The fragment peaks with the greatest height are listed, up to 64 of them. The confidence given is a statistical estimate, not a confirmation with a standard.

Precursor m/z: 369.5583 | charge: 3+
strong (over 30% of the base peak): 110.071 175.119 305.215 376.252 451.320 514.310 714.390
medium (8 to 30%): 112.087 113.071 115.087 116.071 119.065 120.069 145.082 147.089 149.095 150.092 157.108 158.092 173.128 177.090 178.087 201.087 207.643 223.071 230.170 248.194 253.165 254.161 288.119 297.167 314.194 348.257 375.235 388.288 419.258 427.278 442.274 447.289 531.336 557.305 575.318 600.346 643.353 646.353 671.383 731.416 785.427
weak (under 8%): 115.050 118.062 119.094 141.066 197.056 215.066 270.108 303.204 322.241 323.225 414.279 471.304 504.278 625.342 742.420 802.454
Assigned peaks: 175.119 is y1 | 531.336 is y4 | 731.416 is y6 | 376.252 is b1 | 447.289 is b2 | 157.108 is y1-H2O | 158.092 is y1-NH3 | 314.194 is y2-NH3 | 427.278 is y3-NH3 | 514.310 is y4-NH3 | 643.353 is y5-NH3 | 714.390 is y6-NH3 | 348.257 is a1 | 270.108 is int. AES-H2O | 288.119 is int. AES | 112.087 is Imm-R-NH3 | 305.215 is tag ion
Candidates:
#1 [+304.2071]-AAESIRR (confidence 0.65)
Observed mass: 1105.653 Da

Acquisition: The material is from Mus musculus. The sample: material: chondrocytes; extract: total protein (unenriched); fraction: 08. Cleavage enzyme: trypsin. The data come from Orbitrap Fusion Lumos.